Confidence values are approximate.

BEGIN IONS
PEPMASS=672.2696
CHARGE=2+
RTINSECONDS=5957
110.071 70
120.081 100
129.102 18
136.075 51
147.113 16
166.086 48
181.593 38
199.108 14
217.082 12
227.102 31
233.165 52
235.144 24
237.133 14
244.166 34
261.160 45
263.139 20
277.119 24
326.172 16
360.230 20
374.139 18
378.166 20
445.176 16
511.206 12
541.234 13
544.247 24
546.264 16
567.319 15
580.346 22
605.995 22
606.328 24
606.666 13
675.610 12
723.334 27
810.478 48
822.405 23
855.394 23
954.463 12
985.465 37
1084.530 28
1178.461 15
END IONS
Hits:
1) VYDYYETDEF 99%
Modifications: none; Chemical formula: C63H78N10O23; Calculated monoisotopic mass: 1342.5241 Da; Precursor error: +0.4 ppm; Intensity explained: 30%; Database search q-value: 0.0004; Observed mass: 1342.525 Da; Stretches of unproven order: V1-Y2, Y5-E6, T7-E9
Peak assignments: 120.081 [immonium F], 136.075 [immonium Y], 166.086 [y1], 235.144 [a2], 263.139 [b2], 277.119 [y2-H2O], 378.166 [b3], 511.206 [y4], 541.234 [b4], 1178.461 [b9]

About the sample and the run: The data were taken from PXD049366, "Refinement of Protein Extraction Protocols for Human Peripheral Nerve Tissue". Sample from Homo sapiens. Proteolysis was carried out with trypsin. Acquisition: HCD on Orbitrap Eclipse.